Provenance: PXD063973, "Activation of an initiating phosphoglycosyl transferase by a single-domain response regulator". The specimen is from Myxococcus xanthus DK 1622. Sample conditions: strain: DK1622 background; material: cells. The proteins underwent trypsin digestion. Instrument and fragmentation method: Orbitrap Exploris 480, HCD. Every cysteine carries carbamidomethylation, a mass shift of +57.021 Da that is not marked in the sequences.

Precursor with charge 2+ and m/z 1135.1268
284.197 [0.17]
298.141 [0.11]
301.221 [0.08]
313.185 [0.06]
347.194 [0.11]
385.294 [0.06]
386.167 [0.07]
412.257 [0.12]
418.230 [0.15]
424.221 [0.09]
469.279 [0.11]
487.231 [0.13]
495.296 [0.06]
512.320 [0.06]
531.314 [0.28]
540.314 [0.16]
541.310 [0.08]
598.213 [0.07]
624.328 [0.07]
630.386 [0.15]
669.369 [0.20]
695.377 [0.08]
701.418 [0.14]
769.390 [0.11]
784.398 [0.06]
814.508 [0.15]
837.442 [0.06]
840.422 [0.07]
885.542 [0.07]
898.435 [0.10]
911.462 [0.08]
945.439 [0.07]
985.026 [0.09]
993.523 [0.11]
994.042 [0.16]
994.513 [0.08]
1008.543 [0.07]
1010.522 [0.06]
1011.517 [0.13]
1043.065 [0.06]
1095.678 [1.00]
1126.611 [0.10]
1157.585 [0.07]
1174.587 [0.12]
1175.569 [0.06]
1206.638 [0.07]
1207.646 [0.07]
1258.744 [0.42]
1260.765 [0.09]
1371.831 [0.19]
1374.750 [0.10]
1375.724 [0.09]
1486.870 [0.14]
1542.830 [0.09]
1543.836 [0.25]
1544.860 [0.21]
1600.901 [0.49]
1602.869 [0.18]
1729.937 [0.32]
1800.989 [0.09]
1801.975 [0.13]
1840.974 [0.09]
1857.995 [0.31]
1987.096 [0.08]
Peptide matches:
* ALVQGAEGGDLYPLALAVLAAEK 0.99
Chemical formula: C103H169N25O32 | Calculated monoisotopic mass: 2268.2365 Da | Precursor error: +1.1 ppm | Matched intensity: 64% | Backbone bonds with an ion: 17 of 22 | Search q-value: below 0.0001 | Protein: Alpha-2-macroglobulin (MXAN_0585, Q1DES0) | Observed mass: 2268.239 Da
Peak assignments: {"b3": 284.20, "y3": 347.19, "internal QGAE": 386.17, "b4": 412.26, "y4": 418.23, "b5": 469.28, "a6": 512.32, "y5": 531.31, "b6": 540.31, "y6": 630.39, "b7": 669.37, "y7": 701.42, "y8": 814.51, "y9": 885.54, "b10": 898.44, "y20-NH3(2+)": 985.03, "y20(2+)": 993.52, "b11": 1011.52, "y21(2+)": 1043.07, "y11": 1095.68, "precursor-NH3(2+)": 1126.61, "b12": 1174.59, "y12": 1258.74, "y13": 1371.83, "y14": 1486.87, "y16": 1600.90, "y17": 1729.94, "y18": 1800.99, "y19-NH3": 1840.97, "y19": 1858.00}